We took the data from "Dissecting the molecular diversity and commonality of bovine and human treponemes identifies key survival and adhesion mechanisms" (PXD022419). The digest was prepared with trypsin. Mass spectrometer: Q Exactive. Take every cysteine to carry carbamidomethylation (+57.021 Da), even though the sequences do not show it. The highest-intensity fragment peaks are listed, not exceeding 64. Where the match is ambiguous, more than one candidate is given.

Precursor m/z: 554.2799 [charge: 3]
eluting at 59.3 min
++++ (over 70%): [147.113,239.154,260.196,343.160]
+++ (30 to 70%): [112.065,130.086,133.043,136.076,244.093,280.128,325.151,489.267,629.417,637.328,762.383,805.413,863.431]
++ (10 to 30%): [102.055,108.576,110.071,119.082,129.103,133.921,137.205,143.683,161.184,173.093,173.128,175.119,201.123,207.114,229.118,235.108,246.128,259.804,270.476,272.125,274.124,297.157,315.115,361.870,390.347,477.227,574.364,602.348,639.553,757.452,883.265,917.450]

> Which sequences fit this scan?
* ENVEAAIATCLNDIK | 0.99

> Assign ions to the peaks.
102.06: a1
129.10: y1-H2O
130.09: y1-NH3
133.04: imm(C(cam))
147.11: y1
244.09: b2
260.20: y2
272.13: internal-EAA
325.15: b3-H2O
343.16: b3
489.27: y4
602.35: y5
762.38: y6
863.43: y7
917.45: y8-NH3

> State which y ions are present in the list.
y1, y2, y4, y5, y6 and y7.

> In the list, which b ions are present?
b2 and b3.

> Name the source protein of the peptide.
Lipopolysaccharide biosynthesis protein (TPE_1068, S6A8C0, Treponema pedis), residues 201 to 215.

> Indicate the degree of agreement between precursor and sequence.
Against the calculated m/z of 554.2785, the error is +2.5 ppm.